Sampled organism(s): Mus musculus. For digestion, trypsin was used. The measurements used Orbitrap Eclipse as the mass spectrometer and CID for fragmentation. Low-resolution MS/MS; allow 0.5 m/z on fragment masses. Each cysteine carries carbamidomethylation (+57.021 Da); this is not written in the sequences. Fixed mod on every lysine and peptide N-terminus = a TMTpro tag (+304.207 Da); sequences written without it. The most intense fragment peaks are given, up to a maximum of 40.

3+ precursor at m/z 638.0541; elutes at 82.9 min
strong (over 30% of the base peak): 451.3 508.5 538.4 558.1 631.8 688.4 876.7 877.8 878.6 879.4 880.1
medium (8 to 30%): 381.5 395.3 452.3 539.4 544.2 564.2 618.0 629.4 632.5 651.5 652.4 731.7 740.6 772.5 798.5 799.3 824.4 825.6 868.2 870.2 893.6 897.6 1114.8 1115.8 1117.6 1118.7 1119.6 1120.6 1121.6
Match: RTQVPEVFLSK
Probability correct: 0.99
Molecular formula: C75[13C]14H148N18[15N]4O23 | Precursor mass error: -1.8 ppm | Intensity explained: 39% | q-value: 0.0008 | Taxon: Mus musculus | Residues the ladder does not order: R1-V4, P5-E6
Ions assigned: 395.3: b4^2+; 451.3: y1; 452.3: y1 M+1; 508.5: b6^2+; 538.4: y2; 539.4: y2 M+1; 558.1: b7^2+; 631.8: b8^2+; 651.5: y3; 652.4: y3 M+1; 731.7: b10^2+; 772.5: b4-NH3; 798.5: y4; 799.3: y4 M+1; 897.6: y5; 1114.8: b7